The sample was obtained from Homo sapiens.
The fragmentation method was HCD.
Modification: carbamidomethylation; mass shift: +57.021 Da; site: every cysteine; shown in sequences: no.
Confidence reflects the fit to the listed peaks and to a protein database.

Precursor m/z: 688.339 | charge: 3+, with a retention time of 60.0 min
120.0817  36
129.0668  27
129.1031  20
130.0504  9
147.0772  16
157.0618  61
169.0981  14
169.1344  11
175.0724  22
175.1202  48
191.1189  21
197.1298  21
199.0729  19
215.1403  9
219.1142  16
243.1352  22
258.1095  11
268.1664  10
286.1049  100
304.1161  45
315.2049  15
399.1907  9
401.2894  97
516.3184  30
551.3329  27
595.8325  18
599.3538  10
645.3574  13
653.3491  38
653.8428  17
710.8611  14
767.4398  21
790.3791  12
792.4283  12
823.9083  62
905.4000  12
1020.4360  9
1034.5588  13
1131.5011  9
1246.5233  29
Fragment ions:
imm(F): 120.0817
a2: 147.0772
b2-H2O: 157.0618
b2: 175.0724
y1: 175.1202
int EL-CO: 215.1403
int EL: 243.1352
b3-H2O: 286.1049
b3: 304.1161
b4-H2O: 399.1907
y3: 401.2894
y4: 516.3184
y9(2+): 595.8325
y5: 645.3574
y10(2+): 653.3491
y11(2+): 710.8611
y6: 792.4283
y13(2+): 823.9083
y8: 1034.5588
Candidates, best first:
#1 SSELPEDDRELFEDLLR: 99%
Modified residues: none; Chemical formula: C88H139N23O34; Theoretical neutral mass: 2061.9855 Da; Cleavages seen: 12 of 16; From protein: Spartin (SPART, Q8N0X7); Protein's organism: Homo sapiens; Observed mass: 2061.995 Da; Residues the ladder does not order: P5-E6, E10-L11